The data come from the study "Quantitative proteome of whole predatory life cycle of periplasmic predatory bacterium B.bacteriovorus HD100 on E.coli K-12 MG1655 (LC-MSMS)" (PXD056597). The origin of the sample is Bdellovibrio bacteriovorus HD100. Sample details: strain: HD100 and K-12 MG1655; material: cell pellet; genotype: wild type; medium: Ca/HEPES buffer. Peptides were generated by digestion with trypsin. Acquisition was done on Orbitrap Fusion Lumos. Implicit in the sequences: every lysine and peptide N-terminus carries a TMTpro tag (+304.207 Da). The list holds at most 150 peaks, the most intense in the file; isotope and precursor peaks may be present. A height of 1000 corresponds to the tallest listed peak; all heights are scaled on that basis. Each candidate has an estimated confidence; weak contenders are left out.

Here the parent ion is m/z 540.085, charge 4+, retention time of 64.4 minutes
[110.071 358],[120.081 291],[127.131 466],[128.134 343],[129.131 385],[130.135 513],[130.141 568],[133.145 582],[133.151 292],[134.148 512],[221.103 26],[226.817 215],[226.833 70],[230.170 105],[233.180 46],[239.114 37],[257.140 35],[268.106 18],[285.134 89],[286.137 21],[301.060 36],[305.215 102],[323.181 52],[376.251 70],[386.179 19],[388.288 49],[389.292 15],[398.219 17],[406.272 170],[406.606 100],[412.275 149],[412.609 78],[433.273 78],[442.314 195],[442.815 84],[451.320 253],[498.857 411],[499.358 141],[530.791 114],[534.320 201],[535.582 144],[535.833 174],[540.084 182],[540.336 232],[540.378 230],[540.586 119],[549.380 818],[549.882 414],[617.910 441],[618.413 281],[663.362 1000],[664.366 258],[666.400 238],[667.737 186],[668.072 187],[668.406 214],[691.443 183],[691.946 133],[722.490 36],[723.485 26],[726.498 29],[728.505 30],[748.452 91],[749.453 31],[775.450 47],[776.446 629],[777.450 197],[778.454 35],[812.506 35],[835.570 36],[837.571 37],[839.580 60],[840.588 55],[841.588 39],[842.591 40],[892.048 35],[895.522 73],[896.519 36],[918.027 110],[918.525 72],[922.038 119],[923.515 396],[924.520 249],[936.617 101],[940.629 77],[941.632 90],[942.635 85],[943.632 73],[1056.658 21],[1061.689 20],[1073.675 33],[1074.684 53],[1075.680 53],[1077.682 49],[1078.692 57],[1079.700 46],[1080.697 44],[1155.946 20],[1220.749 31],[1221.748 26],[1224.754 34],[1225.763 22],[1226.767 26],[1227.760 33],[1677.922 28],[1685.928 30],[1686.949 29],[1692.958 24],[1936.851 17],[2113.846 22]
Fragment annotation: H immonium at 110.07; F immonium at 120.08; reporter at 127.13; reporter at 128.13; reporter at 129.13; reporter at 130.14; reporter at 130.14; reporter at 133.15; reporter at 133.15; reporter at 134.15; int. HT-H2O at 221.10; int. HT at 239.11; int. FH-CO at 257.14; int. FH at 285.13; int. FH isotope at 286.14; tag ion at 305.22; b1 at 376.25; int. FHT at 386.18; int. IFH at 398.22; y5+++ at 412.28; y5+++ isotope at 412.61; b2 at 433.27; y2++ at 442.31; y2++ isotope at 442.82; y1 at 451.32; y3++ at 498.86; y3++ isotope at 499.36; b7++ at 530.79; b3 at 534.32; precursor-H2O++++ at 535.58; precursor-NH3++++ at 535.83; precursor++++ at 540.08; precursor++++ isotope at 540.34; precursor++++ 2nd isotope at 540.59; y4++ at 549.38; y4++ isotope at 549.88; y5++ at 617.91; y5++ isotope at 618.41; b4 at 663.36; b4 isotope at 664.37; y6++ at 691.44; y6++ isotope at 691.95; a5 at 748.45; a5 isotope at 749.45; b5 at 776.45; b5 isotope at 777.45; b5 2nd isotope at 778.45; y8++ at 812.51; a6 at 895.52; a6 isotope at 896.52; b6 at 923.52; b6 isotope at 924.52
Assignment: AGTEIFHTLKK
Certainty: 99%
Mods: only the fixed ones; Theoretical neutral mass: 2156.3139 Da; Bond coverage: 10 of 10; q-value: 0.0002; Species: Bdellovibrio bacteriovorus; Precursor neutral mass: 2156.311 Da